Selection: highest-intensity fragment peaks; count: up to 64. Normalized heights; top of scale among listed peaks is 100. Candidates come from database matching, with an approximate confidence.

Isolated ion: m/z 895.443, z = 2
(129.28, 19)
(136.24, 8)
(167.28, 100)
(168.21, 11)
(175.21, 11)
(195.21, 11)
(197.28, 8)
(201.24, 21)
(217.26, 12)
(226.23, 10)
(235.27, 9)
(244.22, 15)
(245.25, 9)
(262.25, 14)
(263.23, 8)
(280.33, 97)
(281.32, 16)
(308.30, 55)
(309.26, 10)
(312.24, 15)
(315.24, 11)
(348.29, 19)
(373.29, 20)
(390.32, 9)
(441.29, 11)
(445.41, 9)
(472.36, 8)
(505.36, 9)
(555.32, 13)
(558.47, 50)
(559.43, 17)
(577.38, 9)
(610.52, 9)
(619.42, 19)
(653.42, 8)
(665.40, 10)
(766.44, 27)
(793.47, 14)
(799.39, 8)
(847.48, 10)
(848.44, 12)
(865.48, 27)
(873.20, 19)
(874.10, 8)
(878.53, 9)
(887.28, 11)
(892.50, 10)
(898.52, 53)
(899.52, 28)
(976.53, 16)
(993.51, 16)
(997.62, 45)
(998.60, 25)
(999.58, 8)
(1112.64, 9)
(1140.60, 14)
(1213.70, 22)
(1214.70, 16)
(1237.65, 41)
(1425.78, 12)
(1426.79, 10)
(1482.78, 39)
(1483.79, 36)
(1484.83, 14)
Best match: H(cam)IGPDTDVPAGDIGVGGR 60% or (cam)-HIGPDTDVPAGDIGVGGR 30%
Same sequence; the site is what is uncertain.
Precursor neutral mass: 1788.871 Da
Interpreted peaks under the best match:
167.28  a1
175.21  y1
280.33  a2
308.30  b2
445.41  y5
558.47  y6
559.43  y6 isotope
577.38  b5
793.47  b7
892.50  b8
898.52  y10
899.52  y10 isotope
997.62  y11
998.60  y11 isotope
1112.64  y12
1213.70  y13
1214.70  y13 isotope
1425.78  y15
1426.79  y15 isotope
1482.78  y16
1483.79  y16 isotope

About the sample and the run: Sample species: Exaiptasia diaphana. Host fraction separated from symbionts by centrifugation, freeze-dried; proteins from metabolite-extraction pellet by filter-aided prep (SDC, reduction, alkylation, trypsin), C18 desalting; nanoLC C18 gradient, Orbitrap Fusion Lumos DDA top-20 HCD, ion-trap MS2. The sample: material: host tissue fraction (symbionts removed). For digestion, trypsin was used. Instrument: Orbitrap Fusion Lumos, HCD. Fragment masses are of low resolution, good to about 0.5 m/z.